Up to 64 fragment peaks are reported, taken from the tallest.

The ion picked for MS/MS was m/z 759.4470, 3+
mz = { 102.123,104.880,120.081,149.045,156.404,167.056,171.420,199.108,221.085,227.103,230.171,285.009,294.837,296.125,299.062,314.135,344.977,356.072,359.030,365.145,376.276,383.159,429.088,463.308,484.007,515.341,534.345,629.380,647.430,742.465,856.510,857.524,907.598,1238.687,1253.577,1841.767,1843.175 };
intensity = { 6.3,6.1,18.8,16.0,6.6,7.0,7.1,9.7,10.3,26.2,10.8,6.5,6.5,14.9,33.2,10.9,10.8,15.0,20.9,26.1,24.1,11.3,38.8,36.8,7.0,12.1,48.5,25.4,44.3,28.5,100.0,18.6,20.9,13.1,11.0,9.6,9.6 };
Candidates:
- (tmt)-TLANLNPESSLFIIASK(tmt) (prob. 99%)
Modified residues: a TMT 6/10/11-plex tag on the N-terminus and a TMT 6/10/11-plex tag on K17 | Molecular formula: C98[13C]8H176N22[15N]2O30 | Precursor mass error: -0.1 ppm | Explained intensity: 56% | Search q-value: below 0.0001 | Source protein: Glucose-6-phosphate isomerase (Gpi, Q6P6V0) | Precursor neutral mass: 2275.319 Da | Residues whose order the peaks leave open: T1-A3, P7-I13
Explained peaks:
* 856.510 = b6
* 534.345 = y3
* 647.430 = y4
* 463.308 = y2
* 742.465 = b5
* 227.103 = int(PE)
* 629.380 = b4
* 376.276 = y1
* 120.081 = immonium F
* 296.125 = int(PES-H2O)
* 515.341 = b3
* 314.135 = int(PES)
* 230.171 = intact tag
* 199.108 = int(PE-CO)

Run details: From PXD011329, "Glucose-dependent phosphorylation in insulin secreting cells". Sample source (organism): Rattus norvegicus. The proteins were cleaved with trypsin. Spectrometer: LTQ Orbitrap Elite.